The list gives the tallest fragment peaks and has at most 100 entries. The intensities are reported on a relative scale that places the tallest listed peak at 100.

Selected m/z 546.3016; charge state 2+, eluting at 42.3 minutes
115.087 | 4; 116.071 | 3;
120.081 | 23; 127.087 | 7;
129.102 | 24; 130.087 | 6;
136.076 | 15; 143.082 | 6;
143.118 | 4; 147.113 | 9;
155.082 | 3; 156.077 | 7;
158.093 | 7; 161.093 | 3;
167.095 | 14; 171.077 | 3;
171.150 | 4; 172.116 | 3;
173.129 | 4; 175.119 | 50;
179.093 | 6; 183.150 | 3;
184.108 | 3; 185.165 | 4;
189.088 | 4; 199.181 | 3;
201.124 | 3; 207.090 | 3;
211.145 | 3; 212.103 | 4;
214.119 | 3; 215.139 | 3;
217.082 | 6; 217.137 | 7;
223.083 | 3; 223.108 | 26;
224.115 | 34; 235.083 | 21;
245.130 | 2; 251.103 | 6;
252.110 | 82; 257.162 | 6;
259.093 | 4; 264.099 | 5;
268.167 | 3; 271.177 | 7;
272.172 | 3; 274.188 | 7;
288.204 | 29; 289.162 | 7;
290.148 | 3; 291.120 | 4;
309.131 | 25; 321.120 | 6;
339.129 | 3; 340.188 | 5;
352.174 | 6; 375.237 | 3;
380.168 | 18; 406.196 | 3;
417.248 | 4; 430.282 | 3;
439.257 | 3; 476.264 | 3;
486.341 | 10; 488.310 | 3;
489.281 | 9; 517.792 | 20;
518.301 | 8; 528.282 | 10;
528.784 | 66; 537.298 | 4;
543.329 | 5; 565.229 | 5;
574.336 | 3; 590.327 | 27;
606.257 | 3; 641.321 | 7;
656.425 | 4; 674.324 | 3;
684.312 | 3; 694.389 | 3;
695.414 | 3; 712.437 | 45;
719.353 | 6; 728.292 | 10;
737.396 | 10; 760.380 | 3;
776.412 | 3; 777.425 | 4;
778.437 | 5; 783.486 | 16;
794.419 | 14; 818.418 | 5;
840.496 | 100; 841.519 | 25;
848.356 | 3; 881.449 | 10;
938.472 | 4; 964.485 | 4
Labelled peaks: 175.119 y1 +R, 274.188 y2 +V, 486.341 y4 +LV, 712.437 y6 +PE, 840.496 y8 +GA, 517.792 y9 2+ +H(cam), 252.110 b2 +GH(cam), 309.131 b3 +G, 380.168 b4 +A, 719.353 b7 +PEL, 818.418 b8 +V, 158.093 y1-NH3, 257.162 y2-NH3, 695.414 y6-NH3, 291.120 b3-H2O, 224.115 a2, 352.174 a4, 537.298 parent-H2O 2+, 340.188 int. PEL, 439.257 int. PELV
Peptide candidates: {"GH(cam)GAPELVVR": "60%", "(cam)-GHGAPELVVR": "15%"}
The doubt is over which residue is modified.

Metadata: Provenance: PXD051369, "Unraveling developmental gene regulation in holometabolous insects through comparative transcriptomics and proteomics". Sampled organism(s): Bombyx mori. Conditions of this sample: material: whole animal; time: pupa, day 3 post-pupation; stage: pupa. The protease used was trypsin. Run on Orbitrap Exploris 480, fragmented with HCD.